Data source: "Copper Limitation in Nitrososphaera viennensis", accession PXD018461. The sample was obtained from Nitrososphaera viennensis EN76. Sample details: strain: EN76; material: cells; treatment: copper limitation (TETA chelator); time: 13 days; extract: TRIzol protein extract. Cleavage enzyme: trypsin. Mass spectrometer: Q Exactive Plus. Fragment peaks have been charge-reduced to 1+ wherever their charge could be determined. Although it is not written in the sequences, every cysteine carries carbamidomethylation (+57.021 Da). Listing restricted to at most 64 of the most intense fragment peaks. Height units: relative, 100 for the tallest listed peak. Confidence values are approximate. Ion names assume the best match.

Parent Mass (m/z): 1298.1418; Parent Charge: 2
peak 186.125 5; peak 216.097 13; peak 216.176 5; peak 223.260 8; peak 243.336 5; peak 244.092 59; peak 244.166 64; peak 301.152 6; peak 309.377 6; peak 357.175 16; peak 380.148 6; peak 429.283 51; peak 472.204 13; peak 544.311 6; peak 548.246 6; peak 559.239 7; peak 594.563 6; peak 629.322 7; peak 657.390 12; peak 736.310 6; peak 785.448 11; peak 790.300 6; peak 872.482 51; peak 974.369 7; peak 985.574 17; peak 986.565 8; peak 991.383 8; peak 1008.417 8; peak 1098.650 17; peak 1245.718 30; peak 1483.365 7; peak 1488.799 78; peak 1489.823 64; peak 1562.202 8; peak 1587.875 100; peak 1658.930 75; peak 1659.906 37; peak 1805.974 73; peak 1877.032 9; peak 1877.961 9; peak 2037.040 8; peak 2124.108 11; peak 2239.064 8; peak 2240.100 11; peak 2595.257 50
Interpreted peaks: y14 = 1587.875; y13 = 1488.799; y15 = 1658.930; y16 = 1805.974; y2 = 244.166; b2 = 244.092; y8 = 872.482; y4 = 429.283; prec = 2595.257; y11 = 1245.718; y9 = 985.574; y10 = 1098.650; b3 = 357.175; b4 = 472.204; a2 = 216.097; y6 = 657.390; y19 = 2124.108; y7 = 785.448; y17 = 1877.032; b9-NH3 = 991.383; y18 = 2037.040; y20 = 2239.064; b9 = 1008.417; b5 = 559.239; y5 = 544.311; b7 = 790.300; internal DGK = 301.152; internal GK = 186.125
Matches:
#1 NELDSCAFAVNEFLLSQLDGKPK, probability 0.99
Mods: only the fixed ones
Chemical formula: C114H179N29O38S
Cleavages seen: 18 of 22
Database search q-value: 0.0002
Species: Nitrososphaera viennensis
Observed mass: 2594.269 Da